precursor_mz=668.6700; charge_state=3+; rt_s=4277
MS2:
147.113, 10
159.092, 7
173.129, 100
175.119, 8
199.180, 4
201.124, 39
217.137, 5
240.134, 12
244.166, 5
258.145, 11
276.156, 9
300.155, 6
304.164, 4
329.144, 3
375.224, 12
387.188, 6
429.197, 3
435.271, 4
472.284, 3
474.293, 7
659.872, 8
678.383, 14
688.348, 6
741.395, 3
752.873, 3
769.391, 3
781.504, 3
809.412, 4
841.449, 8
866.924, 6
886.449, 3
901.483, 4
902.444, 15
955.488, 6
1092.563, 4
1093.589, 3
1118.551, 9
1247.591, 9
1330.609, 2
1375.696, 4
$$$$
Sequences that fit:
- SLADIEKEYNYGFVVEK 0.99
Calculated monoisotopic mass: 2002.9888 Da | Bond coverage: 14 of 16 | Source protein: Multivesicular body subunit 12A (Mvb12a, Q78HU3) | Residues: 244-260 | Precursor neutral mass: 2002.988 Da
Ions assigned: 173.13 is a2, 201.12 is b2, 902.44 is y15²⁺, 678.38 is y6, 375.22 is y3, 258.15 is y2-H2O, 147.11 is y1, 1247.59 is y10, 276.16 is y2, 1118.55 is y9, 841.45 is y7, 474.29 is y4, 688.35 is y11²⁺, 866.92 is y14²⁺, 955.49 is y8, 387.19 is b4, 300.16 is LAD internal, 244.17 is a3, 304.16 is GFV internal, 1375.70 is y11, 809.41 is y13²⁺, 429.20 is ADIE internal, 752.87 is y12²⁺, 886.45 is b8

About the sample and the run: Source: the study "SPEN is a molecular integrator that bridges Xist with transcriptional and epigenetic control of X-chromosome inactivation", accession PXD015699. The sample was prepared from Mus musculus. Digestion enzyme: trypsin. MS instrument: Q Exactive HF-X | fragmentation: HCD.